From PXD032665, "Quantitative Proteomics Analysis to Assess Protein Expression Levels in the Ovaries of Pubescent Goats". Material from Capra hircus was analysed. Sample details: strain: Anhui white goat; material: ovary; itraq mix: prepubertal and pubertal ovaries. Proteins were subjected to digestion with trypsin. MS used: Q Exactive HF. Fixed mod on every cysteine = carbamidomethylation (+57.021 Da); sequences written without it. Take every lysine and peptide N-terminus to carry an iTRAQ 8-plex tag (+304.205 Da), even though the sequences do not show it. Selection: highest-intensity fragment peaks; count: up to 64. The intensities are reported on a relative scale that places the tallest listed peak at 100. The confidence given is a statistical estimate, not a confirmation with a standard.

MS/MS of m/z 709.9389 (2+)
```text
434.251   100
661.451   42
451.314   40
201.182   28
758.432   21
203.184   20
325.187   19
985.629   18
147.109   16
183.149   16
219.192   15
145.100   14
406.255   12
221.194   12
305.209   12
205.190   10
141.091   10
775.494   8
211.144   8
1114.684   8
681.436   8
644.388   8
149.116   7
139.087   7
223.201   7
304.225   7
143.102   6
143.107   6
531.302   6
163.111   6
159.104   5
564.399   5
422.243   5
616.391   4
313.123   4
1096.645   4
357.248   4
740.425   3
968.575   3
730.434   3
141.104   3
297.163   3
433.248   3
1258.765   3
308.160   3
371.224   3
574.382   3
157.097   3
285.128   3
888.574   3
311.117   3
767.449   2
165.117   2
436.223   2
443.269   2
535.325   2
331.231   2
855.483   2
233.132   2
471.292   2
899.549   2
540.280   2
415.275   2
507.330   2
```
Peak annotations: 451.31 -> y1 +K | 564.40 -> y2 +I | 661.45 -> y3 +P | 775.49 -> y4 +N | 888.57 -> y5 +L | 985.63 -> y6 +P | 434.25 -> b1 +E | 531.30 -> b2 +P | 644.39 -> b3 +L | 758.43 -> b4 +N | 855.48 -> b5 +P | 968.58 -> b6 +I | 740.43 -> b4-18 | 406.26 -> a1 | 616.39 -> a3 | 730.43 -> a4 | 183.15 -> int. PL-28 | 211.14 -> int. PL | 325.19 -> int. PLN | 305.21 -> tag ion
Match: EPLNPIK
Confidence in the match: 99%
Mods: only the fixed ones; Formula: C51[13C]14H111N15[15N]2O17; Error: -8.6 ppm; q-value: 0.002; Neutral mass: 1417.863 Da; Order not shown by the fragments: none